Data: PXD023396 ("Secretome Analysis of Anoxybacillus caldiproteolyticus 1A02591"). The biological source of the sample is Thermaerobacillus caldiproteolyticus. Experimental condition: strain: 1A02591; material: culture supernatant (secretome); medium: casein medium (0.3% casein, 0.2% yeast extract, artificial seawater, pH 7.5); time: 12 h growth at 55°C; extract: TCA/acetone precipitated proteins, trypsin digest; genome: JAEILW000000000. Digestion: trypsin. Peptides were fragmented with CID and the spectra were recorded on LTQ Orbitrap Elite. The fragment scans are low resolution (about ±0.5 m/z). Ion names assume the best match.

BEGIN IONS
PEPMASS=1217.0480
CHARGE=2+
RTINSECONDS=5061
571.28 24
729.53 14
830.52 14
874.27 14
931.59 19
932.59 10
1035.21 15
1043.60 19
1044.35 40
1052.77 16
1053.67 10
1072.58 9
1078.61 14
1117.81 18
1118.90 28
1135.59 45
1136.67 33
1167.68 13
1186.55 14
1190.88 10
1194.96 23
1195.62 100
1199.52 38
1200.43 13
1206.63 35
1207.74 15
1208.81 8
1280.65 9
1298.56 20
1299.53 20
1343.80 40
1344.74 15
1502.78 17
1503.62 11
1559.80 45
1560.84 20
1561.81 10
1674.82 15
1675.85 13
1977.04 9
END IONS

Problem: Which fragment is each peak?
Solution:
y_4 571.28
y_6 729.53
y_7 830.52
y_8 931.59
y_9 1078.61
y_10 1135.59
y_11 1206.63
y_12 1343.80
y_14 1559.80
y_15 1674.82
y_18++ 1052.77
b_7 874.27
b_11 1298.56
b_13 1502.78
y_18-H2O++ 1043.60
b_9-H2O 1072.58
a_10 1199.52
y_8 isotope 932.59
y_10 isotope 1136.67
y_11 isotope 1207.74
b_11 isotope 1299.53
y_12 isotope 1344.74
b_13 isotope 1503.62
y_14 isotope 1560.84
y_15 isotope 1675.85

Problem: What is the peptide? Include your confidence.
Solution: TPMQWDDSEHAGFTTGTPWIR [almost certain, 99%]

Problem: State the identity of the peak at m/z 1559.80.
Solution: It is y_14 at m/z 1559.80: the last 14 residues (SEHAGFTTGTPWIR), charge 1+.

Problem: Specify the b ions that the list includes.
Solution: b7, b11 and b13.